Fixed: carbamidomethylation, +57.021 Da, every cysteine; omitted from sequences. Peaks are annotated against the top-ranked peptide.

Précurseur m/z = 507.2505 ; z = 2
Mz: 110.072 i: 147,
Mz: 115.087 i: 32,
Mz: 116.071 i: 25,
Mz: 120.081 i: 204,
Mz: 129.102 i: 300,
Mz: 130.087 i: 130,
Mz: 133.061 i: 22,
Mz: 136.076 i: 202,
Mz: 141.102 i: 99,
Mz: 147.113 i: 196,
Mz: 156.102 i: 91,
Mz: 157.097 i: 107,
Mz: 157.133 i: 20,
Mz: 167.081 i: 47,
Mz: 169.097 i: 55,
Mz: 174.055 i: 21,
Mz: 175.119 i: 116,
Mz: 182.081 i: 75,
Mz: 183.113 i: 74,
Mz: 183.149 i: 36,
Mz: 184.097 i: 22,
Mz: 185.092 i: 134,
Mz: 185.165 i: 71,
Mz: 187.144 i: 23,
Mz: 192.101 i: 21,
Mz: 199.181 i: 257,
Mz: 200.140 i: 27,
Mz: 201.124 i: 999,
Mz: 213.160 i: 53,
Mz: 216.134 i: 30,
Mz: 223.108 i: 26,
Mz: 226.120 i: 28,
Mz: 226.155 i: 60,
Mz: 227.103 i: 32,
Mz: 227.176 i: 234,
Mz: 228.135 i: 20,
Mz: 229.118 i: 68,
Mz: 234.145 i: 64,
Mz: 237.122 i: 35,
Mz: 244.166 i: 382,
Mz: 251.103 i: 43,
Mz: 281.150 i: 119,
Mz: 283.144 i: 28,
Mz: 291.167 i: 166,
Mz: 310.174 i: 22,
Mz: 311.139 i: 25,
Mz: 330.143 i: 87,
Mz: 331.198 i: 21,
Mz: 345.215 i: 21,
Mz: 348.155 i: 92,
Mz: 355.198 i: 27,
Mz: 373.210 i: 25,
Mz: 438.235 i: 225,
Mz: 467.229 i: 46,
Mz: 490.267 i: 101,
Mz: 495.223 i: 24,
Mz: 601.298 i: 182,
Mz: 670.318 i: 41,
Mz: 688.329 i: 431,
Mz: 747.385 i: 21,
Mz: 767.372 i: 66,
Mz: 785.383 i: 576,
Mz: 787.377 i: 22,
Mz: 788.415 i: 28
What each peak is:
  147.113 y1
  234.145 y2
  291.167 y3
  438.235 y4
  601.298 y5
  688.329 y6
  785.383 y7
  229.118 b2
  129.102 y1-H2O
  130.087 y1-NH3
  216.134 y2-H2O
  670.318 y6-H2O
  767.372 y7-H2O
  201.124 a2
  157.097 int. PS-CO
  167.081 int. PS-H2O
  185.092 int. PS
  223.108 int. SY-CO
  251.103 int. SY
  283.144 int. YF-CO
  311.139 int. YF
  330.143 int. PSY-H2O
  348.155 int. PSY
  495.223 int. PSYF
  120.081 immonium F
  136.076 immonium Y
Possible peptides:
1. DIPSYFGSK (prob. 99%)
Elemental formula: C47H68N10O15
Calculated mass: 1012.4866 Da
Mass error: -0.1 ppm
Backbone bonds with an ion: 7 of 8
Neutral mass: 1012.486 Da
Stretches of unproven order: D1-I2

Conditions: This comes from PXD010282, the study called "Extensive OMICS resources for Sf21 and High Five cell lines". Organisms in this study: Spodoptera frugiperda and Trichoplusia ni. Conditions of this sample: strain: Sf21; material: cells; extract: tryptic peptides, high pH reversed-phase prefractionated; method: MaxQuant Andromeda peak list, HCD FTMS. Cleavage enzyme: trypsin. Fragments with a clear isotope pattern were recalculated as singly charged ions.